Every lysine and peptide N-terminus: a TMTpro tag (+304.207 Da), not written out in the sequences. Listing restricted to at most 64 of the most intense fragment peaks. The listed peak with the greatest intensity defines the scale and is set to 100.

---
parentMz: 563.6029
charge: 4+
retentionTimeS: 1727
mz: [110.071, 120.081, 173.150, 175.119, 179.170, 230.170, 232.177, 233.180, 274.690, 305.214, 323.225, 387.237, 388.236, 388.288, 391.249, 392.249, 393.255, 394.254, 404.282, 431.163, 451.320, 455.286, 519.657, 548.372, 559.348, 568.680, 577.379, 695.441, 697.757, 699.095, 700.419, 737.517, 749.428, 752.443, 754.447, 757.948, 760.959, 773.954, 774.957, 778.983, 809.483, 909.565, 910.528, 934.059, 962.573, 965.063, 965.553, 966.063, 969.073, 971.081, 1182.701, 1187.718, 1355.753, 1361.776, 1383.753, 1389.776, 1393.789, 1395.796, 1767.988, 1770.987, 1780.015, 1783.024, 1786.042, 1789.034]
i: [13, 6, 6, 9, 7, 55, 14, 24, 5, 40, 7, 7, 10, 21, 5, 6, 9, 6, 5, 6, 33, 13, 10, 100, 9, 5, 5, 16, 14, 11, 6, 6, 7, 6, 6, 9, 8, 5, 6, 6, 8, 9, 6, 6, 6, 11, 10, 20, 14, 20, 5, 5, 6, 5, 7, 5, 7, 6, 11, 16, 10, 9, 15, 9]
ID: KGDKTNFPK 0.99
Modified residues: only the fixed ones
Formula: C78[13C]28H175N17[15N]8O26
Mass error: -0.8 ppm
Matched intensity: 37%
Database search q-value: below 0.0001
Species: Homo sapiens
Observed mass: 2250.382 Da
Marked peaks:
ion	m/z
y1	451.320
y2	548.372
y2^2	274.690
y3	695.441
y4	809.483
y5	910.528
y8^2	757.948
b1	737.517
b3	909.565
b3^2	455.286
b6^2	778.983
b6^3	519.657
b7^3	568.680
y8-NH3^2	749.428
precursor-NH3^4	559.348
immonium F	120.081
intact tag	305.214

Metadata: The sample under study is from Homo sapiens. Sample details: strain: LNCaP; material: nuclear lysate. Cleavage enzyme: trypsin. The instrument was Orbitrap Exploris 480, and the fragmentation method was HCD.